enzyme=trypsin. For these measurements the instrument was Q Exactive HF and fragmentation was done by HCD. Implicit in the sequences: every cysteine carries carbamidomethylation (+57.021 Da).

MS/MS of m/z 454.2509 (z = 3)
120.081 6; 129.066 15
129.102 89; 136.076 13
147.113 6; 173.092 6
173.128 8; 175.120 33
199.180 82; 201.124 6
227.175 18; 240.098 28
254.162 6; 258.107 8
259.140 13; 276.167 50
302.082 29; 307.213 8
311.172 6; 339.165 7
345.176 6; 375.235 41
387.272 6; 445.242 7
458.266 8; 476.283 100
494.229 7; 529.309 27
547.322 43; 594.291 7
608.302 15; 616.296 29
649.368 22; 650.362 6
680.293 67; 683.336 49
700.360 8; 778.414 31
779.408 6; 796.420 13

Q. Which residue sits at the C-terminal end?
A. Arginine, symbol R.

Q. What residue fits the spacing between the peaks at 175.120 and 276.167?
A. That is a gap of 101.047, so it matches threonine (T) (residue mass 101.048).

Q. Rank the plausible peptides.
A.
  EQVKTDLATVTR 0.99

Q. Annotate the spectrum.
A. y4 = 476.28, y2 = 276.17, b6-H2O = 683.34, y5 = 547.32, y3 = 375.24, y1 = 175.12, b2-H2O = 240.10, y5-H2O = 529.31, b7-H2O = 796.42, y2-NH3 = 259.14, internal-TV-CO = 173.13, b2 = 258.11, b3-H2O = 339.17, internal-AT = 173.09, internal-KTD = 345.18, internal-TV = 201.12

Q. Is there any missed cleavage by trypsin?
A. 1 skipped, after K4.

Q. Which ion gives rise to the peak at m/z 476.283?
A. m/z 476.283 is identified as y4, representing the last 4 residues (TVTR), charge 1+.

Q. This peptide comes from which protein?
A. Uncharacterized protein (BSQ49_01345, A0A3Q8C8H9, Liquorilactobacillus hordei), residues 97 to 108.